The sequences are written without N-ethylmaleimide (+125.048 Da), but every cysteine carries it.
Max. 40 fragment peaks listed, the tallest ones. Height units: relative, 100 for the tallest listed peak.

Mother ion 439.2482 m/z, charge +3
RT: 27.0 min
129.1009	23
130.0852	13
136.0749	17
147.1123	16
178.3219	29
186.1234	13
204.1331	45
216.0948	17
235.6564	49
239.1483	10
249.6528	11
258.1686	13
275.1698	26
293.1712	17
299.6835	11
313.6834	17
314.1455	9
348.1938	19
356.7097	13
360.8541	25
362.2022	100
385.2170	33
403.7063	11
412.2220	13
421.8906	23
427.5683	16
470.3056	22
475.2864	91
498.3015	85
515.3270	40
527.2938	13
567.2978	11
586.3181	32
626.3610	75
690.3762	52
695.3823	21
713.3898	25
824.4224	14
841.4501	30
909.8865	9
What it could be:
  VRELQSQLSAGK (prob. 0.99)
Modified residues: none | Formula: C55H98N18O19 | Precursor error: -2.1 ppm | Backbone bonds with an ion: 9 of 11 | Stretches of unproven order: V1-E3
Annotation: y4 at 362.2022; y5 at 475.2864; b4 at 498.3015; b5 at 626.3610; y7 at 690.3762; y2 at 204.1331; b3 at 385.2170; y6-NH3 at 586.3181; b7 at 841.4501; y3 at 275.1698; b6 at 713.3898; y1-H2O at 129.1009; a4 at 470.3056; b6-H2O at 695.3823; b6-H2O++ at 348.1938; int. QS at 216.0948; b5++ at 313.6834; y6-H2O++ at 293.1712; y1 at 147.1123; b7-NH3 at 824.4224; y2-H2O at 186.1234; b7-H2O++ at 412.2220; y1-NH3 at 130.0852; int. RELQ at 527.2938; b4++ at 249.6528; b2-NH3 at 239.1483

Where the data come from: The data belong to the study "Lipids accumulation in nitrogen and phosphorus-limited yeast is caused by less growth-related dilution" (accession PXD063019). Organisms in this study: Yarrowia lipolytica and Rhodotorula toruloides. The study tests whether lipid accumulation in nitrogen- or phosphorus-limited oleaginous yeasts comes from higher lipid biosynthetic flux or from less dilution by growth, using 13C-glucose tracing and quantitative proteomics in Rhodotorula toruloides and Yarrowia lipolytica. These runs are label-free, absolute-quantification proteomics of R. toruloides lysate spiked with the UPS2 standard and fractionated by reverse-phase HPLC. The digestion used trypsin. Note that fragmentation was by HCD.